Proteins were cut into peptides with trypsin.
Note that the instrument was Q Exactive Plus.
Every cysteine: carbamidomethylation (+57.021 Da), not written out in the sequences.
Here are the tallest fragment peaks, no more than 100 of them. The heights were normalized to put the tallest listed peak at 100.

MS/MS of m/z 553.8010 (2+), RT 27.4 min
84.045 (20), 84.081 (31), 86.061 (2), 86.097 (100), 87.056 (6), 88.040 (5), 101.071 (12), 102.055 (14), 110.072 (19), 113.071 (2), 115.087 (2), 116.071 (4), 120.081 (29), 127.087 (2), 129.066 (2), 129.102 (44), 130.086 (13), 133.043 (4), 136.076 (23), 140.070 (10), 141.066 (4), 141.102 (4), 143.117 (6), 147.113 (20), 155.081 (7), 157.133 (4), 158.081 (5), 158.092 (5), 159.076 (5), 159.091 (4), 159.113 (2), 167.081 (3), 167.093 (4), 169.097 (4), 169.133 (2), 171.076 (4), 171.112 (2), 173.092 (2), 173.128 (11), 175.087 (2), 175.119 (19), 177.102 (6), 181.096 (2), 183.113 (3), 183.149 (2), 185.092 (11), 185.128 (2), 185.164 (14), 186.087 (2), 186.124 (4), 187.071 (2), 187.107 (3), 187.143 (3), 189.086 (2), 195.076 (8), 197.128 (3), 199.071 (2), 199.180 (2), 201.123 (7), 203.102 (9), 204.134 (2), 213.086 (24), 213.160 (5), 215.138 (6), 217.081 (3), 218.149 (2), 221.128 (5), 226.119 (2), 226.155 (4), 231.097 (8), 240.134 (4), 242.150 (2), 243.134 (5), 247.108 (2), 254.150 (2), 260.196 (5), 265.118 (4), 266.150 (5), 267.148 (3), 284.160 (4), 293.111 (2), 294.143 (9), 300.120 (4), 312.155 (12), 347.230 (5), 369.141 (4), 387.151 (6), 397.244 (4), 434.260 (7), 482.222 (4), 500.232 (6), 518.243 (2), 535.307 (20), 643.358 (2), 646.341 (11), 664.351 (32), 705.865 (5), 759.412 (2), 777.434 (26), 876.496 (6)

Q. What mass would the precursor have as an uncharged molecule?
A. 1105.587 Da, calculated as (m/z − 1.00728) × 2.

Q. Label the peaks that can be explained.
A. y1 = 147.113, y2 = 260.196, y3 = 347.230, y4 = 434.260, y5 = 535.307, y6 = 664.351, y7 = 777.434, y8 = 876.496, b2 = 231.097, y1-H2O = 129.102, y1-NH3 = 130.086, y6-H2O = 646.341, b2-H2O = 213.086, b3-H2O = 312.155, a1 = 102.055, a2 = 203.102, imm E-H2O = 84.045, imm K-NH3 = 84.081, imm L/I = 86.097

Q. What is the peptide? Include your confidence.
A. ETVIETSSIK, probability 99%

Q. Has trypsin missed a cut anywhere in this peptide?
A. Zero.

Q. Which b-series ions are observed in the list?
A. b2.

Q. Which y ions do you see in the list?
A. y1, y2, y3, y4, y5, y6, y7 and y8.